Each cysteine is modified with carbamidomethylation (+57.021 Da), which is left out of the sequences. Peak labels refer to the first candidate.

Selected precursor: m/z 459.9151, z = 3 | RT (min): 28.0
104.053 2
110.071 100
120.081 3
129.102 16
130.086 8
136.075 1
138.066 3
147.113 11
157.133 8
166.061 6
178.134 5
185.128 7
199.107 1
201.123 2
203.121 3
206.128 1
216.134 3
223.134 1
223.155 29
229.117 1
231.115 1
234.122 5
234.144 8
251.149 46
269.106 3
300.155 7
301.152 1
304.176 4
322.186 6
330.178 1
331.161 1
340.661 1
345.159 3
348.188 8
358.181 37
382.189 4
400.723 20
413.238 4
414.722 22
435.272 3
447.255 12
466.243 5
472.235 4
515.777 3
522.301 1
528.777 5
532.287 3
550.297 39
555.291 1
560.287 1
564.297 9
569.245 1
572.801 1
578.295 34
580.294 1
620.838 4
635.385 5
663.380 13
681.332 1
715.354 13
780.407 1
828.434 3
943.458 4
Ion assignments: y(1) +K 147.113; y(2) +S 234.144; y(3) +N 348.188; y(4) +V 447.255; y(5) +M 578.295; y(6) +H 715.354; y(6)++ 358.181; y(7) +I 828.434; y(7)++ 414.722; y(8) +D 943.458; y(8)++ 472.235; y(9)++ +L 528.777; y(10)++ +A 564.297; y(11)++ +L 620.838; b(2) +HL 251.149; b(3) +A 322.186; b(4) +L 435.272; b(5) +D 550.297; b(6) +I 663.380; b(7)++ +H 400.723; b(8)++ +M 466.243; b(9)++ +V 515.777; b(10)++ +N 572.801; y(1)-H2O 129.102; y(1)-NH3 130.086; y(2)-H2O 216.134; y(3)-H2O 330.178; y(3)-NH3 331.161; y(5)-H2O 560.287; y(10)-H2O++ 555.291; b(3)-H2O 304.176; b(5)-H2O 532.287; a(2) 223.155; a(5) 522.301; a(6) 635.385; int. LA-CO 157.133; int. LA 185.128; int. LD-CO 201.123; int. MV-CO 203.121; int. LD 229.117; int. MV 231.115; int. HM 269.106; int. ALD 300.155; int. VNS 301.152; int. MVN 345.159; int. IHM 382.189; int. LALD 413.238; imm. M 104.053; imm. H 110.071
Best hit: HLALDIHMVNSK (high, 99%)
Modifications: none | Calculated mass: 1376.7235 Da | Precursor error: +0.0 ppm | Protein match: Large ribosomal subunit protein uL6 (NEZAVI_LOCUS15330, A0A9P0MZ24) | Residues: 246-257 | Measured neutral mass: 1376.723 Da | Order taken from the database: none

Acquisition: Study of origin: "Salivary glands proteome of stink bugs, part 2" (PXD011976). The sample material stems from Nezara viridula. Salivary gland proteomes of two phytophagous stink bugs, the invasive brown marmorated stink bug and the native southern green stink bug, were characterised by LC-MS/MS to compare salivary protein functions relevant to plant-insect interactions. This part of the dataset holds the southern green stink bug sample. Digestion of the proteins employed trypsin. The measurements were made on Q Exactive Plus.